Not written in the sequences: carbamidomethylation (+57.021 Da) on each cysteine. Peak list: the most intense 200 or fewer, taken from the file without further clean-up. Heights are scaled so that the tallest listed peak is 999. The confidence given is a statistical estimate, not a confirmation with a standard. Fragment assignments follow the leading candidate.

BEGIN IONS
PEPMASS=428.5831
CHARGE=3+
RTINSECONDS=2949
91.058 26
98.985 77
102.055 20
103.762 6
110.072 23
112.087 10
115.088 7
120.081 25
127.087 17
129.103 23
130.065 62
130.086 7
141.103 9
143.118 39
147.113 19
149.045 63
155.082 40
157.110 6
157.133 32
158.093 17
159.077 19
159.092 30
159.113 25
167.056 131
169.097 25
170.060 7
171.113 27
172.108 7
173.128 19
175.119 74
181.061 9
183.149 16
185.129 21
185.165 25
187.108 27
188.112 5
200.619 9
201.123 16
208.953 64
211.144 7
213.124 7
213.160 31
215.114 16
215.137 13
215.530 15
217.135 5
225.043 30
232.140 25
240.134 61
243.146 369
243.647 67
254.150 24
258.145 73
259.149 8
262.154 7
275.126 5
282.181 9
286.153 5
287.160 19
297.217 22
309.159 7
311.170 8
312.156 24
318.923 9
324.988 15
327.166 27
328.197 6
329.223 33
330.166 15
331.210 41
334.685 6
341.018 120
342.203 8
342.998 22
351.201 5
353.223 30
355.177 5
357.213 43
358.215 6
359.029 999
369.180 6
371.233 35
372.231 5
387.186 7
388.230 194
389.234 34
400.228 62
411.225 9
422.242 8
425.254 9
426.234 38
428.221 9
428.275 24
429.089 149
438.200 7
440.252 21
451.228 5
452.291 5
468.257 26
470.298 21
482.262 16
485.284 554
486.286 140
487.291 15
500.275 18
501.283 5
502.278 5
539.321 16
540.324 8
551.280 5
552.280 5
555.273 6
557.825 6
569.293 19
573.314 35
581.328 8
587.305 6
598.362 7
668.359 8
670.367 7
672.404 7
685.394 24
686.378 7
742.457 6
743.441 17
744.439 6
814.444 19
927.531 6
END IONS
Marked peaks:
175.119	y1
232.140	y2
331.210	y3
388.230	y4
485.284	y5
243.146	y5²⁺
598.362	y6
685.394	y7
814.444	y8
927.531	y9
187.108	b2
258.145	b3
357.213	b4
470.298	b5
686.378	b7
157.110	y1-H2O
158.093	y1-NH3
215.114	y2-NH3
468.257	y5-NH3
169.097	b2-H2O
240.134	b3-H2O
452.291	b5-H2O
581.328	b6-H2O
668.359	b7-H2O
159.113	a2
254.150	internal PGV
311.170	internal PGVG
312.156	internal LES-H2O
330.166	internal LES
342.203	internal VLE
102.055	immonium E
112.087	immonium R-NH3
188.112	b2+i
243.647	y5²⁺+i
259.149	b3+i
358.215	b4+i
389.234	y4+i
486.286	y5+i
487.291	y5+2i
Proposed sequence: VSAVLESLPGVGR - almost certain
Elemental formula: C56H98N16O18
Intensity explained: 41%
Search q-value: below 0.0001
Residues the ladder does not order: V1-S2

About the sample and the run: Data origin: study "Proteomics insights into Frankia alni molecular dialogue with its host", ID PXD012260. Sampled organism(s): Frankia alni ACN14a. Recorded for this sample: strain: ACN14a. Proteolysis: trypsin. MS/MS acquired on Q Exactive.